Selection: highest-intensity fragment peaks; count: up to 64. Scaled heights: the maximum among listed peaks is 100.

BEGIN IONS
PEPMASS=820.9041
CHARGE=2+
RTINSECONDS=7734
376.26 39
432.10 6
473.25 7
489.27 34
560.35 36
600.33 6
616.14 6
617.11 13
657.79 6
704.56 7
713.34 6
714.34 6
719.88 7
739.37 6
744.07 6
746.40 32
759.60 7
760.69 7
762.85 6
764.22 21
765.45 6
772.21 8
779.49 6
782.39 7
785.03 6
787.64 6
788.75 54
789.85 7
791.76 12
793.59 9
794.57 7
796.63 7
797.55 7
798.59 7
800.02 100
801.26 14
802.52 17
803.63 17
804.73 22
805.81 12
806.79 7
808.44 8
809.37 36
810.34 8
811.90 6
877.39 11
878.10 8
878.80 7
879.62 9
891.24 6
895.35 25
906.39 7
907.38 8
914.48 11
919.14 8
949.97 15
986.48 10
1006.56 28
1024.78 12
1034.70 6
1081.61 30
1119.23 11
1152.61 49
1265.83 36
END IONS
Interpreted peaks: y1 at 376.26, y2 at 489.27, y3 at 560.35, y4 at 746.40, y6 at 1024.78, y9++ at 719.88, b4 at 617.11, b5 at 764.22, b6 at 895.35, b7 at 1081.61, b8 at 1152.61, y6-H2O at 1006.56, b4-NH3 at 600.33, y5 or b6-H2O at 877.39, precursor-H2O++ at 811.90
Peptide: [Acetyl]-C[Carbamidomethyl]DK[Acetyl]EFMWALK[TMT6plex] (prob. 99%)
Modifications: acetylation on the N-terminus, carbamidomethylation on C1, acetylation on K3 and a TMT 6/10/11-plex tag on K10
Calculated mass: 1639.7941 Da
Mass error: -0.3 ppm
Intensity explained: 36%
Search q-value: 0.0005
Taxon: Homo sapiens
Measured neutral mass: 1639.794 Da
Order not fixed by the main ion series: D2-E4

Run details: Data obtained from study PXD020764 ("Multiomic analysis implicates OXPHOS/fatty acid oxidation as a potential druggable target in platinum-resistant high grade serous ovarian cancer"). Source organism: Homo sapiens. Recorded for this sample: material: cells; health: high grade serous ovarian cancer; extract: acetyl-lysine peptide enrichment (acetylome); multiplexed conditions: cell line pairs (platinum-sensitive and resistant), carboplatin 8 h, 24 h or vehicle, plus bridge channel. Protease for the digest: trypsin. Spectra were recorded on Orbitrap Fusion using CID fragmentation. The fragment scans are low resolution (about ±0.5 m/z).